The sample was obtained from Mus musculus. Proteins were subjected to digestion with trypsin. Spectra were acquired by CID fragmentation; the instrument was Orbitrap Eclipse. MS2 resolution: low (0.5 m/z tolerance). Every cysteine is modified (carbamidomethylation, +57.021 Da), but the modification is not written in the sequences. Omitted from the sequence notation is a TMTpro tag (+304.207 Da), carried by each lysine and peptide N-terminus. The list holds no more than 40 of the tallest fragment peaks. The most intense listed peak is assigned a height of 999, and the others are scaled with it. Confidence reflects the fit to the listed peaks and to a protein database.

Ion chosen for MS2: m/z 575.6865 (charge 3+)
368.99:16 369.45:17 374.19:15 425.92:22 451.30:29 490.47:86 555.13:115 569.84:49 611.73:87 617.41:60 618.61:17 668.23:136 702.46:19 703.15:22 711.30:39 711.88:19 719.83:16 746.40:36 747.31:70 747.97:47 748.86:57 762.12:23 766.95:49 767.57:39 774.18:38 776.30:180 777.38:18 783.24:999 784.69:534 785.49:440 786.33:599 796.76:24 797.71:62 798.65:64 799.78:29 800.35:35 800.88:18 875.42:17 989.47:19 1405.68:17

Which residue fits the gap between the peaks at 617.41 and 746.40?
Observed difference: 128.99. Matching residue: glutamate (E). Residue mass: 129.04.

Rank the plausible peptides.
KLEELLSER
Reliability: 0.99
Other possibilities: none

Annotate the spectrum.
* 425.92 = b2²⁺
* 490.47 = b3²⁺
* 555.13 = b4²⁺
* 569.84 = p-H2O³⁺
* 611.73 = b5²⁺
* 617.41 = y5
* 668.23 = b6²⁺
* 711.30 = b7²⁺
* 746.40 = y6
* 766.95 = b8-H2O²⁺
* 776.30 = b8²⁺
* 875.42 = y7

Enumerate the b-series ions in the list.
b2, b3, b4, b5, b6, b7 and b8.

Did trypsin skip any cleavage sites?
Missed after K1; count 1.